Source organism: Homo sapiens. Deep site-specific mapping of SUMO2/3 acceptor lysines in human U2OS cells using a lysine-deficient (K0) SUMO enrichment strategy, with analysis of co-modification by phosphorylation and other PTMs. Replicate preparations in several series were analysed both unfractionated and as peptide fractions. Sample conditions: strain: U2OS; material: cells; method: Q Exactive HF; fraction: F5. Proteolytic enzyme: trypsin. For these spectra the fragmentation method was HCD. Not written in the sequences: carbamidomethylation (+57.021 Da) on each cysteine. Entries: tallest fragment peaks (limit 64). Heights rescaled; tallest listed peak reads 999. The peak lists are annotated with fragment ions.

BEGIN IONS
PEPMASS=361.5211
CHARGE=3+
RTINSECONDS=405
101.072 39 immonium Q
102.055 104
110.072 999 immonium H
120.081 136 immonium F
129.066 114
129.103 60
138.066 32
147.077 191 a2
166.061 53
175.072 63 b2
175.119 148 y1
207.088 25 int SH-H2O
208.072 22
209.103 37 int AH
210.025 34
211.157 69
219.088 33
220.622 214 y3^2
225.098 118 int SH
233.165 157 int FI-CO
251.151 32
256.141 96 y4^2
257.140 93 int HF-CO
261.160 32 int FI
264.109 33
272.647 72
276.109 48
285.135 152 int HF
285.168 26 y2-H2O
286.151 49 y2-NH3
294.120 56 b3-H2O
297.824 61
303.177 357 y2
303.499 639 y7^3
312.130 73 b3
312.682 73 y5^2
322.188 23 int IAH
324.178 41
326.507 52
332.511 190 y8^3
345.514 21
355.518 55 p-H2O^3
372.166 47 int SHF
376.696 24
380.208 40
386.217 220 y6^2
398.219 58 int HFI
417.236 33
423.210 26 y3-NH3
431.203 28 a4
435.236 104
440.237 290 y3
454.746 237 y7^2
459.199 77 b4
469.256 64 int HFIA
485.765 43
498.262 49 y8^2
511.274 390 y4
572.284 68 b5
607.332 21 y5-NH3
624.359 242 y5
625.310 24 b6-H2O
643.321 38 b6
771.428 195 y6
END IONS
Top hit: SSHFIAHQR
Assignment confidence: 99%
Modifications: none; Theoretical neutral mass: 1081.5417 Da; Precursor error: -0.2 ppm; Order not fixed by the main ion series: none